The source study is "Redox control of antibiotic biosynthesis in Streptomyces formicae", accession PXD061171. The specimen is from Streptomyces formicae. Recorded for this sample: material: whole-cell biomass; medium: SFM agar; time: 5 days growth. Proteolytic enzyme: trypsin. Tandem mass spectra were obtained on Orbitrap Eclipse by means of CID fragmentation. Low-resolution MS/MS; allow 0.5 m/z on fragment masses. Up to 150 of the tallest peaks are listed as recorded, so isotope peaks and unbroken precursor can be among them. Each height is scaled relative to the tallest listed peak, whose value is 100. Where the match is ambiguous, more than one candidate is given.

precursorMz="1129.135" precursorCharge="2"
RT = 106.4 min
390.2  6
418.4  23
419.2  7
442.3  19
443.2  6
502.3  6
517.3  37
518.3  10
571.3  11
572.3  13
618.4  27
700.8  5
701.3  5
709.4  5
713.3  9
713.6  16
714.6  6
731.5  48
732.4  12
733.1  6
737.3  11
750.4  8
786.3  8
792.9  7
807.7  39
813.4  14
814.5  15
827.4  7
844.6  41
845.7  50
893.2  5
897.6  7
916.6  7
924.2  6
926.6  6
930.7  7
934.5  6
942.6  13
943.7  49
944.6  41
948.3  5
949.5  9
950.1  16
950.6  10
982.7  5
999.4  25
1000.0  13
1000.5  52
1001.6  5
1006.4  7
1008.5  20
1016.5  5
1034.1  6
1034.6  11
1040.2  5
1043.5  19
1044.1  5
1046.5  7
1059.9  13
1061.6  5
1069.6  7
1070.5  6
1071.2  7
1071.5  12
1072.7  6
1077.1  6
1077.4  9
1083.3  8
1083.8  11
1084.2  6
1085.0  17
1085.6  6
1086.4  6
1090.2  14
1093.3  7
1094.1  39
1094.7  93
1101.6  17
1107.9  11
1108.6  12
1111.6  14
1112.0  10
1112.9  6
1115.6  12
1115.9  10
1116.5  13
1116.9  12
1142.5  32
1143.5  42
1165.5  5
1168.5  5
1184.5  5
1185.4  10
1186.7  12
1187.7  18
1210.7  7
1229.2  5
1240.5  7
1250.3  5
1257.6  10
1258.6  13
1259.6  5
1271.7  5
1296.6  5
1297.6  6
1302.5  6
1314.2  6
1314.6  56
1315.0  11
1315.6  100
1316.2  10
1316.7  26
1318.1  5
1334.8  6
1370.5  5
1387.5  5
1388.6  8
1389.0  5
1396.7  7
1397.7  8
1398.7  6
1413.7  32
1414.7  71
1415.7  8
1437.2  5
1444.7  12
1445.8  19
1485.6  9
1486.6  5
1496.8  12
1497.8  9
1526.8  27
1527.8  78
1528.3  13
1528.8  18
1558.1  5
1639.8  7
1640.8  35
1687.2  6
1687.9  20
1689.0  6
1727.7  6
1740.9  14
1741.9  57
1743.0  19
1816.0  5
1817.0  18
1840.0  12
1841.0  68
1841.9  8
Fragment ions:
442.3 y_4
571.3 y_5
813.4 y_7
942.6 y_8
1071.5 y_9
1142.5 y_10
1257.6 y_11
1314.6 y_12
1413.7 y_13
1526.8 y_14
1639.8 y_15
1740.9 y_16
1840.0 y_17
418.4 b_1
517.3 b_2
618.4 b_3
731.5 b_4
844.6 b_5
943.7 b_6
1000.5 b_7
1115.6 b_8
1186.7 b_9
1444.7 b_11
1816.0 b_14
1240.5 y_11-17
1296.6 y_12-18
1297.6 y_12-17
1396.7 y_13-17
982.7 b_7-18
390.2 a_1
419.2 b_1 isotope
443.2 y_4 isotope
518.3 b_2 isotope
732.4 b_4 isotope
1001.6 b_7 isotope
1072.7 y_9 isotope
First choice: (+304.21)-LVTILVGDAEEIEEPVRA
Certainty: 0.99
PTMs: a TMTpro tag on the N-terminus; Molecular formula: C94[13C]7H170N22[15N]2O33; Calculated monoisotopic mass: 2256.2538 Da; Bonds covered: 13 of 17; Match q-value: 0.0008; Protein: Zinc protease (KY5_5974, A0A291QHB9); Observed mass: 2256.255 Da